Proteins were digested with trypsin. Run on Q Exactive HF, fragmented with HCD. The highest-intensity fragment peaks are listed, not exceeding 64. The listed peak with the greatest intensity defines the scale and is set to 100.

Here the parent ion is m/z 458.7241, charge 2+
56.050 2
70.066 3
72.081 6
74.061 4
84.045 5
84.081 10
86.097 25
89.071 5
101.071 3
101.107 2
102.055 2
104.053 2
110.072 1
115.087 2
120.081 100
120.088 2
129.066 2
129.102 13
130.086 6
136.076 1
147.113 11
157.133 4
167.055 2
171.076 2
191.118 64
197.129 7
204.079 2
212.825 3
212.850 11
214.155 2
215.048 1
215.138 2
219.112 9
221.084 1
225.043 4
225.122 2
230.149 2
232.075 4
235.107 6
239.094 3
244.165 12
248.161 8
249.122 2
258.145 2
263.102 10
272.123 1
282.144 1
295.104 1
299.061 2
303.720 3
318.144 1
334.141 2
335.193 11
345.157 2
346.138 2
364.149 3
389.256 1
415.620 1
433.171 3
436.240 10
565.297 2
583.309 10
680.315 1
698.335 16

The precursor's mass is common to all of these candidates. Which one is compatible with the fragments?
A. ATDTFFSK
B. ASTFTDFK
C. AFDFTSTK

C

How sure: very high
Matched peaks: 120.081: imm(F) | 191.118: a2 | 698.335: y6 | 129.102: y1-H2O | 147.113: y1 | 335.193: y3 | 84.081: imm(K-NH3) | 263.102: int(FD) | 583.309: y5 | 436.240: y4 | 219.112: b2 | 248.161: y2 | 235.107: int(FD-CO) | 130.086: y1-NH3 | 74.061: imm(T) | 364.149: int(DFT) | 334.141: b3 | 346.138: int(DFT-H2O) | 101.107: imm(K) | 565.297: y5-H2O | 230.149: y2-H2O | 249.122: int(FT)